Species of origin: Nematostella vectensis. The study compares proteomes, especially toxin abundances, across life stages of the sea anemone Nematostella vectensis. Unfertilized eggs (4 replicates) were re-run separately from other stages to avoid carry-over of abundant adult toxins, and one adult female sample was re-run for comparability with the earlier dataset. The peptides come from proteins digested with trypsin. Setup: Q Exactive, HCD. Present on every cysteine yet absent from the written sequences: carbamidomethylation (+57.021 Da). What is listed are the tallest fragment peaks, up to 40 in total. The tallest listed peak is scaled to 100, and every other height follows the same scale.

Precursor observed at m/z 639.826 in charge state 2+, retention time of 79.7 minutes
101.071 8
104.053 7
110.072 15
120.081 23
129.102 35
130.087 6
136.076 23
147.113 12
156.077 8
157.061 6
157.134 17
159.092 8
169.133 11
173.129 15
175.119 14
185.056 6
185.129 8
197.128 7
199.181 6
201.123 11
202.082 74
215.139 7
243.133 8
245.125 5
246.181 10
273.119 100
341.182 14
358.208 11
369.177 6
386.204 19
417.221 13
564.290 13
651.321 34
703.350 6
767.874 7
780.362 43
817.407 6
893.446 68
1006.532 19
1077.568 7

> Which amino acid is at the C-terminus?
Arginine [R].

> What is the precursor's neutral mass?
Neutral mass = 2 × (m/z − 1.00728) = 1277.637 Da.

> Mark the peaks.
120.081: Imm-F
157.134: internal AI-CO
175.119: y1
185.056: b2-NH3
185.129: internal AI
202.082: b2
215.139: internal LE-CO
243.133: internal LE
245.125: a3
273.119: b3
358.208: a4
369.177: b4-NH3
386.204: b4
417.221: y4
564.290: y5
651.321: y6
780.362: y7
893.446: y8
1006.532: y9
1077.568: y10

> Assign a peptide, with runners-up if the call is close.
1) SNAILESFGNAR (prob. 99%)